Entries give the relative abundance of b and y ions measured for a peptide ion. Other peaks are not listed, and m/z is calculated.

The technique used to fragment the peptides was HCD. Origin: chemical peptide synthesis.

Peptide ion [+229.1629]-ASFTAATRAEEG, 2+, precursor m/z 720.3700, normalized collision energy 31
205.082 (4)(y2) 301.207 (41)(b1)
388.239 (22)(b2) 518.293 (39)(b8(2+))
535.308 (15)(b3) 553.811 (7)(b9(2+))
561.263 (4)(y5) 618.333 (64)(b10(2+))
636.355 (20)(b4) 662.310 (6)(y6)
682.854 (100)(b11(2+)) 707.393 (25)(b5)
733.348 (9)(y7) 778.430 (31)(b6)
804.385 (13)(y8) 879.477 (11)(b7)
905.432 (20)(y9) 1052.501 (18)(y10)
1139.533 (35)(y11)

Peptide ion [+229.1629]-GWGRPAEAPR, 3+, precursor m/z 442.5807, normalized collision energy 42
172.108 (9)(y3(2+)) 175.119 (68)(y1)
272.172 (31)(y2) 287.192 (40)(b1)
320.674 (11)(y6(2+)) 343.209 (66)(y3)
343.700 (29)(b4(2+)) 392.227 (2)(b5(2+))
398.725 (2)(y7(2+)) 427.236 (8)(y8(2+))
427.745 (18)(b6(2+)) 472.251 (31)(y4)
473.271 (40)(b2) 492.267 (76)(b7(2+))
520.275 (5)(y9(2+)) 527.785 (12)(b8(2+))
530.292 (36)(b3) 543.289 (47)(y5)
640.341 (100)(y6) 686.394 (2)(b4)

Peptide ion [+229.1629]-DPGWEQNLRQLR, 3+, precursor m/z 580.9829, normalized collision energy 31
175.119 (22)(y1) 288.203 (2)(y2)
343.227 (2)(y5(2+)) 345.197 (44)(b1)
416.262 (3)(y3) 464.278 (21)(y7(2+))
499.271 (13)(b3) 663.344 (4)(b9(2+))
685.351 (14)(b4) 698.876 (100)(y11(2+))
727.373 (6)(b10(2+)) 783.915 (14)(b11(2+))
814.393 (13)(b5) 942.452 (2)(b6)
1056.495 (2)(b7)